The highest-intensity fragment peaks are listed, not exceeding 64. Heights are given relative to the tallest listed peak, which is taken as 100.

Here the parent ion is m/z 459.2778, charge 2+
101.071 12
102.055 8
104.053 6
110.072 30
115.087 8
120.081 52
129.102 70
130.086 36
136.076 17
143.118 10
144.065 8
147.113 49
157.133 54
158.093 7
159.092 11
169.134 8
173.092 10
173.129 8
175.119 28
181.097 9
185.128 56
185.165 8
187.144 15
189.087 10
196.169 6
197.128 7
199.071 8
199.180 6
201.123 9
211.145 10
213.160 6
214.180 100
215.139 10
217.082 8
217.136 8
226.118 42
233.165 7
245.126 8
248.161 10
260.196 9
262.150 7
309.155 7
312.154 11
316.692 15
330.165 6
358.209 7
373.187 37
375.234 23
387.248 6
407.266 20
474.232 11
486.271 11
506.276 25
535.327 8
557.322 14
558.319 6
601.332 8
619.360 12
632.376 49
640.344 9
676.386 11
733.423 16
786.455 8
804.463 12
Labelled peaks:
* 101.071 = Imm-Q
* 120.081 = Imm-F
* 129.102 = y1-H2O
* 130.086 = y1-NH3
* 147.113 = y1
* 157.133 = a2
* 185.128 = b2
* 260.196 = y2
* 316.692 = y5++
* 358.209 = y6-H2O++
* 373.187 = int PQF
* 407.266 = y3
* 474.232 = int TPQF
* 486.271 = int PQFI
* 535.327 = y4
* 632.376 = y5
* 640.344 = b6-H2O
* 733.423 = y6
* 786.455 = y7-H2O
* 804.463 = y7
Best match: LATPQFIK
Confidence in the match: 50%
Also possible: LATPQFLK, 50%
Mass alone cannot separate the I and L versions.

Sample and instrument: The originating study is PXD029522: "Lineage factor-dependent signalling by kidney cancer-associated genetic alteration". Derived from Homo sapiens. The protease used was trypsin. MS2 spectra: HCD, acquired on Q Exactive.